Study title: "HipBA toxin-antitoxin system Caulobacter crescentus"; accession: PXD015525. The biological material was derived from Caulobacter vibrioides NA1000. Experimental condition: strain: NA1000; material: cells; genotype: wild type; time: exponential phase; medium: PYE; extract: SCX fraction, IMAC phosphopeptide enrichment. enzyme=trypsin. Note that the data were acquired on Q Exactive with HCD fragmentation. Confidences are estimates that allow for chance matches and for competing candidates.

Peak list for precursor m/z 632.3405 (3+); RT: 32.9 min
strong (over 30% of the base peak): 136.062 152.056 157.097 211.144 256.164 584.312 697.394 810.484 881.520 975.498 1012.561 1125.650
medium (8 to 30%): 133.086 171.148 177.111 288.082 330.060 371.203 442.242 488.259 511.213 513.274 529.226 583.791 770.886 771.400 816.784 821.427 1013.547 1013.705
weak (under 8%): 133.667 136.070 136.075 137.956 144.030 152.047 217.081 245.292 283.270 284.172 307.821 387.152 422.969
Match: GVVVDGDQIMAIIAAASHK [99%]
Modifications: none
Chemical formula: C82H139N23O26S
Explained intensity: 53%
Cleavages seen: 13 of 18
Order taken from the database: G1-V2, D5-Q8, H18-K19
Peak identities:
- 157.097: b2
- 256.164: b3
- 284.172: y2
- 288.082: int DGD
- 371.203: y3
- 387.152: int VDGD
- 442.242: y4
- 513.274: y5
- 584.312: y6
- 697.394: y7
- 770.886: y15++
- 810.484: y8
- 881.520: y9
- 1012.561: y10
- 1125.650: y11